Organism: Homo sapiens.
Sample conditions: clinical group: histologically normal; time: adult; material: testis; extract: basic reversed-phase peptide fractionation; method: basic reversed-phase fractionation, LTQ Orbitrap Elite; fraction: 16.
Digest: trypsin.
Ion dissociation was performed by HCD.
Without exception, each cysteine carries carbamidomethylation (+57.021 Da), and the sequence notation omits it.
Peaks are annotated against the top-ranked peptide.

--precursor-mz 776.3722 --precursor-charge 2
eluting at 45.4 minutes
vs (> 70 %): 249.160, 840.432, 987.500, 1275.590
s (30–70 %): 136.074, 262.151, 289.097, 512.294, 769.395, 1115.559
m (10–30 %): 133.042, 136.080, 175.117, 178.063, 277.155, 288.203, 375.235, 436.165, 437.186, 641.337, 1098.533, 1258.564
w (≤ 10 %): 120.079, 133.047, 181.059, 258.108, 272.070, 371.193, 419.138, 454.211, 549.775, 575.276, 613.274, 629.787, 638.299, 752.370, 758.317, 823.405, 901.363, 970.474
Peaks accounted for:
175.117	y1 +R
262.151	y2 +S
375.235	y3 +I
512.294	y4 +H
641.337	y5 +E
769.395	y6 +Q
840.432	y7 +A
987.500	y8 +F
1115.559	y9 +Q
1275.590	y10 +C
638.299	y10(2+)
277.155	b2 +YI
437.186	b3 +C
752.370	y6-NH3
823.405	y7-NH3
970.474	y8-NH3
1098.533	y9-NH3
549.775	y9-NH3(2+)
1258.564	y10-NH3
629.787	y10-NH3(2+)
249.160	a2
258.108	internal QE
289.097	internal CQ
436.165	internal CQF
120.079	imm F
133.042	imm C(cam)
136.074	imm Y
Sequence: YICQFAQEHISR, probability 0.99
Modifications: only the fixed ones; Matched intensity: 87%; Order not shown by the fragments: Y1-I2